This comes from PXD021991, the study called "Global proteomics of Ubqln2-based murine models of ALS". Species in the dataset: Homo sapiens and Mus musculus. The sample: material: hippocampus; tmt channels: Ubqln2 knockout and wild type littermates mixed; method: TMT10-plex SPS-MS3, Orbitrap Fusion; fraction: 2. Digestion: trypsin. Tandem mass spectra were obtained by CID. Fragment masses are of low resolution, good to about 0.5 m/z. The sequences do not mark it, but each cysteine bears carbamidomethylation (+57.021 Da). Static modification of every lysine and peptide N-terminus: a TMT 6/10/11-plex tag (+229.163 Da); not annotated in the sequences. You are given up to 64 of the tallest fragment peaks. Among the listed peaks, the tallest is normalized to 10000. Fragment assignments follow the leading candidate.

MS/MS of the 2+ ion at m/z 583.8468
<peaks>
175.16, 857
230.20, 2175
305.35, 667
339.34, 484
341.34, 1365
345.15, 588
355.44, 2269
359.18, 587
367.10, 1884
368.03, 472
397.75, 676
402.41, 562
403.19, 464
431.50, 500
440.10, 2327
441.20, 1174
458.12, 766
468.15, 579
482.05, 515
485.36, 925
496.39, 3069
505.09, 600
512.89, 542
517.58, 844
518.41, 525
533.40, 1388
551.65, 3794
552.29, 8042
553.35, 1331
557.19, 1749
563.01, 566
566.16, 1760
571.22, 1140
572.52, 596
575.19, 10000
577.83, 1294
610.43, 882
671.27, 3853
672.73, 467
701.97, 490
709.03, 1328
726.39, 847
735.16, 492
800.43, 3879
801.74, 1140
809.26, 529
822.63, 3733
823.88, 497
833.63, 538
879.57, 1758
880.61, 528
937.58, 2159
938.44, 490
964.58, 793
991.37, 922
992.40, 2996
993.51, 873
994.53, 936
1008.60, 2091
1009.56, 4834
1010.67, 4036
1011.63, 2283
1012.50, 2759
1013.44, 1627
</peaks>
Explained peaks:
175.16  y1 +R
345.15  y3 +GI
458.12  y4 +I
557.19  y5 +V
671.27  y6 +N
800.43  y7 +E
367.10  b1 +H
496.39  b2 +E
610.43  b3 +N
822.63  b5 +VI
879.57  b6 +G
992.40  b7 +I
339.34  a1
468.15  a2
964.58  a7
575.19  precursor-H2O(2+)
368.03  b1 13C
880.61  b6 13C
993.51  b7 13C
Proposed sequence: HENVIGIR 99%
Calculated monoisotopic mass: 1165.6770 Da
Precursor mass error: +1.7 ppm
Backbone bonds with an ion: 7 of 7
Measured neutral mass: 1165.679 Da
Order taken from the database: none